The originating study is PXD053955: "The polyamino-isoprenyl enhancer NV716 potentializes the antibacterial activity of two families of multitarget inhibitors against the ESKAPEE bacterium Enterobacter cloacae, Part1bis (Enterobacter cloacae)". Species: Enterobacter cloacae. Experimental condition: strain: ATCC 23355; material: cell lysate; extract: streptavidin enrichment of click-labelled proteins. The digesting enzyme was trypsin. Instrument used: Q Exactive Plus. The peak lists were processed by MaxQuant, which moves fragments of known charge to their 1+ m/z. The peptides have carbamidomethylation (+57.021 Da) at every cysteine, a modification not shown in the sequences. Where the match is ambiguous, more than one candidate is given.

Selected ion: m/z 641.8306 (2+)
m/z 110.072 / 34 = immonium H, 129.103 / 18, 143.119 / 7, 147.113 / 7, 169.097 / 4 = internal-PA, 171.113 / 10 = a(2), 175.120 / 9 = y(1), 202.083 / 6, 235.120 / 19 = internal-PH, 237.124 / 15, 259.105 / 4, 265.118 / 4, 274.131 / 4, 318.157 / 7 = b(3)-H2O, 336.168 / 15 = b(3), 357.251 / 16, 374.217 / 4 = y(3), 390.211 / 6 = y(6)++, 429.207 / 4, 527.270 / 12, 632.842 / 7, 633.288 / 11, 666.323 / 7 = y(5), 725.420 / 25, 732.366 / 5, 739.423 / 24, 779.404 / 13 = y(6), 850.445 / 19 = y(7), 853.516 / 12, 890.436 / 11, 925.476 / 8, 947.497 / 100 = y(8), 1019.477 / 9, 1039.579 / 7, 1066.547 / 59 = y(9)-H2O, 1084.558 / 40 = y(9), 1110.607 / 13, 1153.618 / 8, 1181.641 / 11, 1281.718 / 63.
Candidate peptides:
#1 TPHPALYEAQR	0.99
Modifications: none | Chemical formula: C57H87N17O17 | Monoisotopic mass: 1281.6466 Da | Precursor mass error: +0.0 ppm | Explained intensity: 53% | Bond coverage: 7 of 10 | Neutral mass: 1281.647 Da | Order taken from the database: T1-P2, Y7-E8, A9-Q10